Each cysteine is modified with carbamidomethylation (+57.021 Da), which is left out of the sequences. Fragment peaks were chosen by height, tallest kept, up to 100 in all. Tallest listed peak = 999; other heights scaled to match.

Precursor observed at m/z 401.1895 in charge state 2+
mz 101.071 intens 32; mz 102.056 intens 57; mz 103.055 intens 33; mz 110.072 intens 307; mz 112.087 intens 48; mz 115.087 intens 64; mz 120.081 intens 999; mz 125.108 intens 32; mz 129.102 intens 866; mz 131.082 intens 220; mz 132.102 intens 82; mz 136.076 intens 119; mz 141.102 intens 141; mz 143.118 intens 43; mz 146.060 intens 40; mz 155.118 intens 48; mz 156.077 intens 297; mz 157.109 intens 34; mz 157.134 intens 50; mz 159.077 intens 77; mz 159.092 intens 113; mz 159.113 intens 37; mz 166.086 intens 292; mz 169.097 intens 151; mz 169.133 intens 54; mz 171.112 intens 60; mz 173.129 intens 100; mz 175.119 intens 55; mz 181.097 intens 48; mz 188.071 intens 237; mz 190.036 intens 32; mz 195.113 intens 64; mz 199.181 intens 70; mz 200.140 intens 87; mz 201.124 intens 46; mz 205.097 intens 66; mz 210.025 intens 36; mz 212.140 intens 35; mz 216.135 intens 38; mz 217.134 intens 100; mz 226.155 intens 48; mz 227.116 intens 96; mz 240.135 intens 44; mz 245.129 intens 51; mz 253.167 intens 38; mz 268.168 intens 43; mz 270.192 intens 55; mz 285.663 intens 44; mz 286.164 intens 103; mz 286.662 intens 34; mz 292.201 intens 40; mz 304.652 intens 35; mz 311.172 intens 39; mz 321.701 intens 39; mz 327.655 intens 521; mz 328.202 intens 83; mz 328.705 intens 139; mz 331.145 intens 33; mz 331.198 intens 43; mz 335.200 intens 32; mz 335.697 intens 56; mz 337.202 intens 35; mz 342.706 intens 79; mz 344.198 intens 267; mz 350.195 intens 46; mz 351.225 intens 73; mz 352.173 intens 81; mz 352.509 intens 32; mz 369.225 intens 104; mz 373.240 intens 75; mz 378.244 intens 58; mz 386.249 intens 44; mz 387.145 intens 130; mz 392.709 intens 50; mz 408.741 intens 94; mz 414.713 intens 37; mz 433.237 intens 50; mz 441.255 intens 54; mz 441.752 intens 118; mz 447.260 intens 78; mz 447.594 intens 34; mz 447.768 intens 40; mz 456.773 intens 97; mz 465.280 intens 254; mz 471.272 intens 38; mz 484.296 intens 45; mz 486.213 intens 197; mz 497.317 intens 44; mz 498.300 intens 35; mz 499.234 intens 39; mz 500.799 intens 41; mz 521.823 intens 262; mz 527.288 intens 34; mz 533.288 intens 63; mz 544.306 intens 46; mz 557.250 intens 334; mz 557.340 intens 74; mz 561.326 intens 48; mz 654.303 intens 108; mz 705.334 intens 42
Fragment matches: 156.08 y1 +H, 227.12 y2 +A, 387.15 y3 +C, 486.21 y4 +V, 557.25 y5 +A, 654.30 y6 +P, 327.66 y6^2, 245.13 b2 +FP, 217.13 a2, 268.17 internal PAV, 331.15 internal AVC, 499.23 internal PAVCA, 110.07 H immonium, 120.08 F immonium
Best hit: FPAVCAH
Confidence: 99%
Mods: only the fixed ones
Calculated monoisotopic mass: 800.3639 Da
Precursor error: +0.6 ppm
Cleavages seen: 6 of 6
Protein match: Double-stranded RNA-specific adenosine deaminase (ADAR, P55265)
Protein positions: 769-775
Precursor neutral mass: 800.364 Da
Specificity: one end was not made by the enzyme

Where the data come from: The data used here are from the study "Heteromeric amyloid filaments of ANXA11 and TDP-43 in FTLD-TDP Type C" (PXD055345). Species sampled: Homo sapiens. Sample details: material: prefrontal cortex, sarkosyl-insoluble filament extract; clinical group: FTLD-TDP type C; extract: sarkosyl-insoluble, chymotrypsin digest; fraction: 3. The peptides come from proteins digested with chymotrypsin. For these measurements the instrument was Q Exactive Plus and fragmentation was done by HCD.